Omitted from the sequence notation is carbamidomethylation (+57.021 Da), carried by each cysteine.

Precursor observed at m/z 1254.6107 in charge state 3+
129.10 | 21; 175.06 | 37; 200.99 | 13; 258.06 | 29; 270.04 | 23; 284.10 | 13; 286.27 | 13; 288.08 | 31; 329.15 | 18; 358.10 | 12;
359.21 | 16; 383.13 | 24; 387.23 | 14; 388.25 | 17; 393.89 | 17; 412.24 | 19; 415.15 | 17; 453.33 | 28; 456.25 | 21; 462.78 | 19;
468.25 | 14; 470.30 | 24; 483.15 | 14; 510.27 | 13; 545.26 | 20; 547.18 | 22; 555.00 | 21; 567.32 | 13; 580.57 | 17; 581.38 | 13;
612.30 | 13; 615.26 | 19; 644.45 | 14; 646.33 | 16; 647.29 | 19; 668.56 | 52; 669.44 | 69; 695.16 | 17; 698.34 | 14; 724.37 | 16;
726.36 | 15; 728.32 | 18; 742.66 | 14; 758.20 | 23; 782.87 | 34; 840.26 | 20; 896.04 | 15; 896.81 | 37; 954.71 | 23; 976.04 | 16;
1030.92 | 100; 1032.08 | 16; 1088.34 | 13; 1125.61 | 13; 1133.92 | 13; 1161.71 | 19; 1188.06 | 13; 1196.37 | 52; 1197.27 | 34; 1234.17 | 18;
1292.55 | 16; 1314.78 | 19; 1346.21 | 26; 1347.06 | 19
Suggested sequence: AGEATDAVIDELADAMEPGDIIIDGGNALYTDTIRR, good
Chemical formula: C159H257N43O60S; Precursor error: +0.0 ppm; Share of listed intensity explained: 29%; Backbone bonds with an ion: 11 of 35; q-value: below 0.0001; Observed mass: 3760.810 Da; Stretches of unproven order: A1-G2, T5-D14, A15-E17, P18-D20, D24-N27, A28-L29, Y30-R35
Matched peaks:
* 175.06 = y1
* 462.78 = y7 2+
* 555.00 = y9 2+
* 726.36 = y13 2+
* 782.87 = y14 2+
* 896.04 = y16 2+
* 1030.92 = y19 2+
* 1196.37 = y22 2+
* 129.10 = b2
* 258.06 = b3
* 329.15 = b4
* 412.24 = b5-H2O
* 545.26 = y4 or b6

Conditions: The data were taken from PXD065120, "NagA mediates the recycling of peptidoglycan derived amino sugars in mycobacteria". The material is from Mycolicibacterium smegmatis. Recorded for this sample: material: whole cells; medium: Middlebrook 7H9; time: mid-exponential phase (OD600 0.8); genotype: wild type. Protein digestion was performed with trypsin. The instrument in this experiment was Orbitrap Fusion. Fragments were measured at unit resolution, so match them within 0.5 m/z.